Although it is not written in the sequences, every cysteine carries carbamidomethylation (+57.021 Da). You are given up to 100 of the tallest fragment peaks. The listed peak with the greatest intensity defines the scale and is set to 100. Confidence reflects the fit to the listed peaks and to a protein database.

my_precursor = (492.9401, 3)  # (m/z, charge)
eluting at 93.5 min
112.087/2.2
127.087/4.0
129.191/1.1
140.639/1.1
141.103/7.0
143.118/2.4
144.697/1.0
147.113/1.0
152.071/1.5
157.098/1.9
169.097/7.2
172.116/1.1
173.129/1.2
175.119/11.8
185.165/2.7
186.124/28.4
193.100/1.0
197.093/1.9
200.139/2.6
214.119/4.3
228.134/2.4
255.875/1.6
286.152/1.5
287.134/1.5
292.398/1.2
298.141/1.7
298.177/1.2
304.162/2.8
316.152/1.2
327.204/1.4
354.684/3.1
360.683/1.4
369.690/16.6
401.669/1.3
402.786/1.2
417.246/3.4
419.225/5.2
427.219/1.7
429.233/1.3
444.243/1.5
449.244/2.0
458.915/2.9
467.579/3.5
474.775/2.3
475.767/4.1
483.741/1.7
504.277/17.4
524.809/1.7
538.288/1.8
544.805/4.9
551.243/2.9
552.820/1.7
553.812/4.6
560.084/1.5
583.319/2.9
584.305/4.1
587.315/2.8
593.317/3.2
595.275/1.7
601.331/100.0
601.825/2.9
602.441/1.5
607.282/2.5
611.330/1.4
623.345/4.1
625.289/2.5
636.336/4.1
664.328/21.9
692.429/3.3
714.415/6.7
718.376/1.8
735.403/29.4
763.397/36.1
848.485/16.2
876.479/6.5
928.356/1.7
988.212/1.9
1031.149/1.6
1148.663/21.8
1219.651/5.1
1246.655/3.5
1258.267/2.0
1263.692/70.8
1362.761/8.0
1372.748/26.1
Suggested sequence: NVDTVLVLPSIER + a sodium ion in place of a proton (+21.982 Da) (site open)
Estimated probability: 90%
Neutral mass: 1475.798 Da
Assigned peaks: 112.087: imm(R-NH3) | 175.119: y1 | 186.124: a2 | 197.093: b2-NH3 | 214.119: b2 | 286.152: y2-H2O | 287.134: y2-NH3 | 298.177: internal LPS | 304.162: y2 | 417.246: y3 | 427.219: internal PSIE | 504.277: y4 | 551.243: b5 | 583.319: y5-H2O | 584.305: y5-NH3 | 601.331: y5 | 623.345: y11-H2O^2 | 636.336: a6 | 664.328: b6 | 714.415: y6 | 735.403: a7 | 763.397: b7 | 848.485: a8 | 876.479: b8 | 1246.655: y11-NH3 | 1263.692: y11 | 1362.761: y12

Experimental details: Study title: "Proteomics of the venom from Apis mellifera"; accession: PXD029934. Species of origin: Apis mellifera. The protease here was trypsin. Which instrument? Q Exactive HF-X.